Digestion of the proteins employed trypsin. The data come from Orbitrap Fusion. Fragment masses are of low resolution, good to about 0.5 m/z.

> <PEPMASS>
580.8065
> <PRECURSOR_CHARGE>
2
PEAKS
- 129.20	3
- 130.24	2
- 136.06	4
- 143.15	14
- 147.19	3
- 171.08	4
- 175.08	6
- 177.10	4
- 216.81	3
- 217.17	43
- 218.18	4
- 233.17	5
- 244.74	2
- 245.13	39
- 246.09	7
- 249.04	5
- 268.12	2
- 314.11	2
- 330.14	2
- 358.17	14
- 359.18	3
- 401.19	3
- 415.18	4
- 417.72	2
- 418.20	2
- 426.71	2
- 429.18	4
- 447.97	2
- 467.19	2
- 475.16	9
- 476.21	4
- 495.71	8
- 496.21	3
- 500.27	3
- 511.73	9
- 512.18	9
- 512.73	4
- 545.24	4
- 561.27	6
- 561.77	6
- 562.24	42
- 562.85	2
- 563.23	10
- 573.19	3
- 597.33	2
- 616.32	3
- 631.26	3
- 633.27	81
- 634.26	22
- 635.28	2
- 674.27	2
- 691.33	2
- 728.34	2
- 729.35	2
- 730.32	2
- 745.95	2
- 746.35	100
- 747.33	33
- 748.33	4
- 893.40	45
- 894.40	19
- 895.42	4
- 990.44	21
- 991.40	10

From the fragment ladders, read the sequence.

Taking the precursor at m/z 580.8065 with its charge of 2+, we get a neutral mass of 1159.598 Da.

y series, read from the C-terminus, starting from water plus a proton (19.018):
y1 175.08: +156.06 = R
y3 418.20: +243.12 = possibly D + K/Q, or E + N, or G + W, or R + S (order not shown)
y4 475.16: +56.96 = G
y5 562.24: +87.08 = S
y6 633.27: +71.03 = A
y7 746.35: +113.08 = L/I
y8 893.40: +147.05 = F
y9 990.44: +97.04 = P
From the last y ion up to MH+: 170.17 = possibly A + V, or G + L/I (order not shown)

With a proton (1.007) as the starting point, the b ladder from the N-terminus reads:
b2 171.08: +170.07 = possibly A + V, or G + L/I (order not shown)
b3 268.12: +97.04 = P
b4 415.18: +147.06 = F

Partial sequence: [170.07]PFLASG[243.12]R. Leu and Ile weigh the same, so both are written L.

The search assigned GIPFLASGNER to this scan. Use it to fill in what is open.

- GI: calculated 170.106, observed 170.07
- NE: calculated 243.086, observed 243.12
Calculated mass 1159.599 Da; observed 1159.598 Da.

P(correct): 0.99
Annotated peaks: {"175.08": "y1", "418.20": "y3", "475.16": "y4", "562.24": "y5", "633.27": "y6", "746.35": "y7", "893.40": "y8", "990.44": "y9", "495.71": "y9²⁺", "171.08": "b2", "268.12": "b3", "415.18": "b4", "401.19": "y3-NH3", "545.24": "y5-NH3", "616.32": "y6-NH3", "728.34": "y7-H2O", "729.35": "y7-NH3", "143.15": "a2", "500.27": "a5", "634.26": "y6 M+1", "747.33": "y7 M+1", "894.40": "y8 M+1", "991.40": "y9 M+1"}